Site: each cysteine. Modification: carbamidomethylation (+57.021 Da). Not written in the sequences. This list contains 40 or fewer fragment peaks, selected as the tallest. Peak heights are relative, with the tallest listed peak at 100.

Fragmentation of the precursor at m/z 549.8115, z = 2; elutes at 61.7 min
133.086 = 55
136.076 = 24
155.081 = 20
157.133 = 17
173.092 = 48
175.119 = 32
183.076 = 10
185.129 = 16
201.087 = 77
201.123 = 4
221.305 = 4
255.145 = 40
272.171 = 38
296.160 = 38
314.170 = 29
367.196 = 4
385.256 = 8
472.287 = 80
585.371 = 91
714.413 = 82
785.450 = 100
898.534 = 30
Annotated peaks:
175.119 → y1 +R
272.171 → y2 +P
785.450 → y7
898.534 → y8 +L
201.087 → b2 +EA
314.170 → b3 +L
255.145 → y2-NH3
183.076 → b2-H2O
296.160 → b3-H2O
173.092 → a2
155.081 → internal-GP
157.133 → internal-AL-CO
185.129 → internal-AL
Putative peptide: EALRSGRGPR
Probability correct: 0.90
Modifications: none
Molecular formula: C44H79N19O14
Calculated mass: 1097.6054 Da
Share of listed intensity explained: 58%
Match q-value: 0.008
Measured neutral mass: 1097.608 Da
Order not fixed by the main ion series: E1-A2, R4-G8

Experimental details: Proteins were digested with trypsin. The spectra were recorded on Q Exactive.